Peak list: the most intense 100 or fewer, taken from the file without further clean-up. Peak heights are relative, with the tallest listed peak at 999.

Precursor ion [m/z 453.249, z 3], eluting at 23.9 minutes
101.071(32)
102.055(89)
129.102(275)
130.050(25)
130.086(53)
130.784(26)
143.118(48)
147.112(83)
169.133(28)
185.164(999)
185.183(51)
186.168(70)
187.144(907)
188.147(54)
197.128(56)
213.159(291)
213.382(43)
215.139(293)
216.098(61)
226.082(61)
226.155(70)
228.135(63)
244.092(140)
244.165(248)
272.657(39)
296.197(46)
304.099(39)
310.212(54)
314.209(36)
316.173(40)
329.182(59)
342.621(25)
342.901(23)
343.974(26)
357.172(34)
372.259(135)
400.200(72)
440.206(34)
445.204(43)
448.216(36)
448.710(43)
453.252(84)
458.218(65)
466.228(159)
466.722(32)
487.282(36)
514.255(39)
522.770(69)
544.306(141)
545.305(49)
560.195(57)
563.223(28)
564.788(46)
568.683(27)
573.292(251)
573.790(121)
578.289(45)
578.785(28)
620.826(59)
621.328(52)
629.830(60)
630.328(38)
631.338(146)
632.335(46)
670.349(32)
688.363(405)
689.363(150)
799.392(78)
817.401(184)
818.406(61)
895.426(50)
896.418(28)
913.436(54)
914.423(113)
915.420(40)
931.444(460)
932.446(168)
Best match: VLTLNEGSGDKPK, confident
Mods: none
Molecular formula: C58H100N16O21
Share of listed intensity explained: 87%
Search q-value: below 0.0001
Order taken from the database: none
Fragment ions:
a2 185.164
int. LT-28 187.144
y9 931.444
y7 688.363
int. LT 215.139
b2 213.159
y1-18 129.102
y11(2+) 573.292
y2 244.165
y8 817.401
y9 isotope 932.446
y9(2+) 466.228
y7 isotope 689.363
y6 631.338
y5 544.306
int. NE 244.092
y3 372.259
y11(2+) isotope 573.790
y9-17 914.423
Imm-E 102.055
y1 147.112
y8-18 799.392
y8-18(2+) 400.200
y2-18 226.155
a2 isotope 186.168
y10(2+) 522.770
int. LN 228.135
int. NE-18 226.082
int. NE-28 216.098
y8 isotope 818.406
y12(2+) 629.830
int. TLN 329.182
y12-18(2+) 620.826
int. LT-18 197.128
y9-18 913.436
int. LT-28 isotope 188.147
y1-17 130.086
y12-18(2+) isotope 621.328
y5 isotope 545.305
y6 isotope 632.335
b3-18 296.197
y6(2+) 316.173
y9-17 isotope 915.420
y5(2+) 272.657
y10-17(2+) 514.255
y12(2+) isotope 630.328
y4 487.282
b3 314.209
y7-18 670.349

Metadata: Origin (species): Maribacter sp. MAR_2009_72. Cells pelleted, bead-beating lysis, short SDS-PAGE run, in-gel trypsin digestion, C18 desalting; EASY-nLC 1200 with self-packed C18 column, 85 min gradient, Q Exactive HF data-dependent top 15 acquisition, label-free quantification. Sample details: strain: MAR_2009_72 (DSM 29384); material: cells; medium: HaHa_100V with 0.3 g/L casamino acids; treatment: galactose; dose: 2 g/L; time: harvest at OD600 0.25. The proteins underwent trypsin digestion. These are HCD spectra acquired on Q Exactive HF.